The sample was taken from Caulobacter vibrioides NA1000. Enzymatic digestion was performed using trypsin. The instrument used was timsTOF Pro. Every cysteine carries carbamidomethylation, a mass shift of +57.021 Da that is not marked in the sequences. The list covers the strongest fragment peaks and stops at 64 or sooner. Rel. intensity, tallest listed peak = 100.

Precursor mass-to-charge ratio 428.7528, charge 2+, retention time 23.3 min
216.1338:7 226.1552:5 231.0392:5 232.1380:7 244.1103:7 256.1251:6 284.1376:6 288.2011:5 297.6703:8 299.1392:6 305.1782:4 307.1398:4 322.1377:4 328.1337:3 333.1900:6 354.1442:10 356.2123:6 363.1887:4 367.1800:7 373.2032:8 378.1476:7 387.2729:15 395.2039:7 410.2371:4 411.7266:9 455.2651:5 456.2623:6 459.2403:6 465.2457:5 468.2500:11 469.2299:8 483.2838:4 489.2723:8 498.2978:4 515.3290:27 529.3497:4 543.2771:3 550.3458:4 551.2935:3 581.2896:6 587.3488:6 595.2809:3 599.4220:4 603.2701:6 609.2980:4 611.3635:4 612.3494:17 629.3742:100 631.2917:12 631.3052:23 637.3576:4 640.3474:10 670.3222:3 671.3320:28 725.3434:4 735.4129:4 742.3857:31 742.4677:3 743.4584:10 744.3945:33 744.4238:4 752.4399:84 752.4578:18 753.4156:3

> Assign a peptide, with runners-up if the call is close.
NLNQVLR - 99%

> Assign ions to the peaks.
288.2011 = y2, 387.2729 = y3, 515.3290 = y4, 629.3742 = y5, 742.4677 = y6, 498.2978 = y4-NH3, 612.3494 = y5-NH3, 551.2935 = b5-H2O, 455.2651 = int LNQV